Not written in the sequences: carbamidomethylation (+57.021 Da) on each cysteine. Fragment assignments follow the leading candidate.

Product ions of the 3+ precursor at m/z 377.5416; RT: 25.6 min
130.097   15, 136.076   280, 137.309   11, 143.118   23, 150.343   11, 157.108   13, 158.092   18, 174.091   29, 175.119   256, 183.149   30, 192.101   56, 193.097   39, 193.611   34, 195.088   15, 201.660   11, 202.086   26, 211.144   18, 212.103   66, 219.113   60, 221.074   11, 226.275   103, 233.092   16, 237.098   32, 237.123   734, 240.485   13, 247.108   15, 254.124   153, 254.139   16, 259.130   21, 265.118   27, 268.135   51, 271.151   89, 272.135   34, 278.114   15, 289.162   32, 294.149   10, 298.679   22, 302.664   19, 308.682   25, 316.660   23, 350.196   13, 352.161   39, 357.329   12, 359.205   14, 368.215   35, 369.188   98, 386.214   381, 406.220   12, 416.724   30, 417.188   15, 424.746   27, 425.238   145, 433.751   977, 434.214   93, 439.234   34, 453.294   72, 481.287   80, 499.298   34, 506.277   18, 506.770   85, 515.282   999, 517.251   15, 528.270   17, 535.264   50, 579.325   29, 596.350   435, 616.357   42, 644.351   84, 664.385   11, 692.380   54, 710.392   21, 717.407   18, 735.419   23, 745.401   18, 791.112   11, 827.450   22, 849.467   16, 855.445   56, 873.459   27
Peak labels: 175.119 y1 +R, 289.162 y2 +N, 386.214 y3 +P, 193.611 y3^2+, 499.298 y4 +L, 596.350 y5 +P, 298.679 y5^2+, 433.751 y7^2+ +NR, 515.282 y8^2+ +Y, 265.118 b2 +TY, 535.264 b4 +NR, 268.135 b4^2+, 316.660 b5^2+ +P, 745.401 b6 +L, 157.108 y1-18, 158.092 y1-17, 271.151 y2-18, 272.135 y2-17, 369.188 y3-17, 481.287 y4-18, 579.325 y5-17, 735.419 y6-17, 368.215 y6-17^2+, 849.467 y7-17, 425.238 y7-17^2+, 506.770 y8-17^2+, 247.108 b2-18, 517.251 b4-18, 259.130 b4-18^2+, 237.123 a2, 717.407 a6, 183.149 int. PL-28, 211.144 int. PL, 212.103 int. PN, 278.114 int. YN, 434.214 int. YNR, 136.076 imm(Y)
Candidate: TYNRPLPNR
Estimated probability: 0.99
Other possibilities: none close
Formula: C49H79N17O14
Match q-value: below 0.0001
Source protein: Uncharacterized protein (CHLRE_03g165950v5, A8IFD3)
Taxon: Chlamydomonas reinhardtii
Measured neutral mass: 1129.603 Da
Stretches of unproven order: N3-R4

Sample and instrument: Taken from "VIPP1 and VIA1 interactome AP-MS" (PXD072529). The study's record names Synechocystis sp. PCC 6803 and Chlamydomonas reinhardtii. Experimental condition: extract: co-immunoprecipitation eluate, in-gel trypsin digest. The enzyme used for digestion was trypsin. Fragmented using HCD.